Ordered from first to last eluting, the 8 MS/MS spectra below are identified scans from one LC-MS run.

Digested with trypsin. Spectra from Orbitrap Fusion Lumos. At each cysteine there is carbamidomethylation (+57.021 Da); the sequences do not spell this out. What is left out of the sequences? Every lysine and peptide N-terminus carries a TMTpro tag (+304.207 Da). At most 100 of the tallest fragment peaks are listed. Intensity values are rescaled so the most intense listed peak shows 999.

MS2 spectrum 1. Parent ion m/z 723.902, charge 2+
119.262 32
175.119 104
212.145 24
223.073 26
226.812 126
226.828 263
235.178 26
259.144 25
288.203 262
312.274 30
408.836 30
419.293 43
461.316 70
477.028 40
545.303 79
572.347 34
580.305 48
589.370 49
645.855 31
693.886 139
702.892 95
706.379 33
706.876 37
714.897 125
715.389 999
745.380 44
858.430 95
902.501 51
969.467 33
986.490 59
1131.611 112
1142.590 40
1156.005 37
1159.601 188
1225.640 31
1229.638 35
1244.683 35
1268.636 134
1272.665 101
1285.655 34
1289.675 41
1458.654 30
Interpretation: RQPSEQELR [0.99]
Peak identities: 715.389: precursor-NH3^2 | 288.203: y2 | 1159.601: b7 | 714.897: precursor-H2O^2 | 1131.611: a7 | 175.119: y1 | 858.430: y7 | 545.303: y4 | 461.316: b1 | 986.490: y8 | 902.501: b5 | 589.370: b2 | 580.305: b7^2 | 572.347: b2-NH3 | 969.467: y8-NH3

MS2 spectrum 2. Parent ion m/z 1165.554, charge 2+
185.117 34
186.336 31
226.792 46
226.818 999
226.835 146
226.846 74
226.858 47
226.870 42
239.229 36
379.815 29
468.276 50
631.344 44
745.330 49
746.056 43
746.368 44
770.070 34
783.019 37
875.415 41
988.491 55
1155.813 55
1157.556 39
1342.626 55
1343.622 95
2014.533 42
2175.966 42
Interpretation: YYDELPTEGNEHGQAFR [0.90]
Peak identities: 988.491: b5 | 1342.626: y12 | 468.276: b1 | 631.344: b2 | 746.368: b3 | 875.415: b4

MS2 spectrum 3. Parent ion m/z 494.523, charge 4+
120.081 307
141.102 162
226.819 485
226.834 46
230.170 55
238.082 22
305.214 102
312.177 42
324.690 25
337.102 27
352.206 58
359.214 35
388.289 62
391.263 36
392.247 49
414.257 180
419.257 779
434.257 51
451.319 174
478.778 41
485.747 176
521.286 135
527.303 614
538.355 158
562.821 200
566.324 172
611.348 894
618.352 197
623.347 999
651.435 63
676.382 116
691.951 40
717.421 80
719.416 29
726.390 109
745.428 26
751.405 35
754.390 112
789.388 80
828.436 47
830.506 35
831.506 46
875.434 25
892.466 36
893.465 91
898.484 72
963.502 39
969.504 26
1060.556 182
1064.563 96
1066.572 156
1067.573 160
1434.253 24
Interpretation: NFGMPAPEGYRK [0.99]
Peak identities: 623.347: b3 | 611.348: y8^2 | 419.257: b1 | 527.303: y6^2 | 120.081: immonium F | 562.821: y7^2 | 414.257: y4^2 | 451.319: y1 | 566.324: b2 | 754.390: b4 | 726.390: a4 | 305.214: tag ion | 478.778: y5^2 | 391.263: a1
Apparently also in the isolation window: NAQVLISK [z=3] - 538.355: y2 | 618.352: b3 | 651.435: y3 | 717.421: b4 | 830.506: b5

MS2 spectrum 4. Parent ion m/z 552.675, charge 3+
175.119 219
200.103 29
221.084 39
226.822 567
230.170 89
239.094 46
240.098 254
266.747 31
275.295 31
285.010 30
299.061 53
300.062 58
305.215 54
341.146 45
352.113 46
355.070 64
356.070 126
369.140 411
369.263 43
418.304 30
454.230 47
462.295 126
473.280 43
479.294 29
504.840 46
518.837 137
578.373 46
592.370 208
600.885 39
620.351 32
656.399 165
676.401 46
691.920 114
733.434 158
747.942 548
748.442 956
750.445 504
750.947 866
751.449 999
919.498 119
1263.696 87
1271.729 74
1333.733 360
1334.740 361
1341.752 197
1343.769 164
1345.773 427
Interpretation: KGELFQAVR [0.90]
Peak identities: 175.119: y1 | 592.370: b5^2 | 656.399: b6^2 | 733.434: y6 | 518.837: b4^2 | 462.295: b3^2 | 919.498: y8 | 691.920: b7^2 | 305.215: tag ion | 369.263: b1^2 | 473.280: y4 | 620.351: y5

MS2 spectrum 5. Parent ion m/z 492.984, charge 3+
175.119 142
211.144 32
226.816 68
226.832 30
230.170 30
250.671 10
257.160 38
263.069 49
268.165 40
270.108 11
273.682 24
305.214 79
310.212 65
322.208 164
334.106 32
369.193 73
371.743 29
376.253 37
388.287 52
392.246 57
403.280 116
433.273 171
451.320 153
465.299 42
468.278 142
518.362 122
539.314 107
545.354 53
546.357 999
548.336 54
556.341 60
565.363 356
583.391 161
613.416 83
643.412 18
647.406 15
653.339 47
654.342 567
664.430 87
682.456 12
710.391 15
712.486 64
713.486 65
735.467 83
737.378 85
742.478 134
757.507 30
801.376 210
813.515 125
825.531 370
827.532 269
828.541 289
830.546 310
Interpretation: AGLPVAVNK [0.99]
Peak identities: 546.357: b3 | 565.363: y2 | 433.273: b2 | 451.320: y1 | 742.478: b5 | 813.515: b6 | 518.362: a3 | 664.430: y3 | 735.467: y4 | 305.214: tag ion | 310.212: int(LPV) | 548.336: y2-NH3 | 268.165: int(GLP) | 376.253: b1 | 643.412: b4 | 647.406: y3-NH3

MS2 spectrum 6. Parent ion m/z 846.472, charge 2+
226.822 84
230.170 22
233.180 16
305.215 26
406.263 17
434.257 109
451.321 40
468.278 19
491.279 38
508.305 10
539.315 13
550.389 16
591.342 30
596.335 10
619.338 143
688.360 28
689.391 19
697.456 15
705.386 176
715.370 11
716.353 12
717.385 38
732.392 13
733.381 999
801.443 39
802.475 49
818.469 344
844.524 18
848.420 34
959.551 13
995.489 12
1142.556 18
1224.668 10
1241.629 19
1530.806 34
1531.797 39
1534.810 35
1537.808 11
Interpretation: YAGHDFFVK [0.99]
Peak identities: 451.321: y1 | 848.420: b5 | 305.215: tag ion | 468.278: b1 | 1241.629: b8 | 844.524: y4 | 1142.556: b7 | 550.389: y2 | 697.456: y3 | 539.315: b2 | 959.551: y5 | 995.489: b6 | 1224.668: y8 | 596.335: b3

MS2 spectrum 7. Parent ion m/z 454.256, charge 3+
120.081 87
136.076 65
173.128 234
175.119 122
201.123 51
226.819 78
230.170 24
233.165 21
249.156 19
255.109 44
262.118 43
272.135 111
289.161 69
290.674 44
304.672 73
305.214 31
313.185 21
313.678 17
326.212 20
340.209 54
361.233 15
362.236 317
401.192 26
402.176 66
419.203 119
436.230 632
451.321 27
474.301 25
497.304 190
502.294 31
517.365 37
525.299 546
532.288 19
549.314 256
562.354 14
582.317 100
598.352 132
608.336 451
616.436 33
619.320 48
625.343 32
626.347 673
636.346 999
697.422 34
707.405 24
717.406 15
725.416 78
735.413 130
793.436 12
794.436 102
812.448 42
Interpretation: GYTVSIFNR [0.99]
Peak identities: 636.346: y5 | 626.347: b3 | 436.230: y3 | 525.299: b2 | 608.336: b3-H2O | 362.236: b1 | 549.314: y4 | 173.128: int(TV-CO) | 497.304: a2 | 598.352: a3 | 735.413: y6 | 175.119: y1 | 419.203: y3-NH3 | 272.135: y2-NH3 | 794.436: b5-H2O | 120.081: immonium F | 725.416: b4 | 289.161: y2 | 136.076: immonium Y | 201.123: int(TV) | 619.320: y5-NH3 | 262.118: int(FN) | 812.448: b5 | 697.422: a4 | 305.214: tag ion | 707.405: b4-H2O | 532.288: y4-NH3 | 717.406: y6-H2O

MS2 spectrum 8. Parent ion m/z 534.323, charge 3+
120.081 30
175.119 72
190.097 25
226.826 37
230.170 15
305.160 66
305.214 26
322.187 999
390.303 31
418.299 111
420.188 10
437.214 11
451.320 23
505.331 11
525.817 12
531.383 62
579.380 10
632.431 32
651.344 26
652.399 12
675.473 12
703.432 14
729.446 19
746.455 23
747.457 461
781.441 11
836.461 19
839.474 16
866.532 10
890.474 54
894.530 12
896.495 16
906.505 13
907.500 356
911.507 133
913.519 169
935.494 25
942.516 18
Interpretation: LSFEQLQK [0.90]
Peak identities: 418.299: b1 | 390.303: a1 | 120.081: immonium F | 305.214: tag ion | 451.320: y1 | 652.399: b3 | 505.331: b2 | 781.441: b4 | 579.380: y2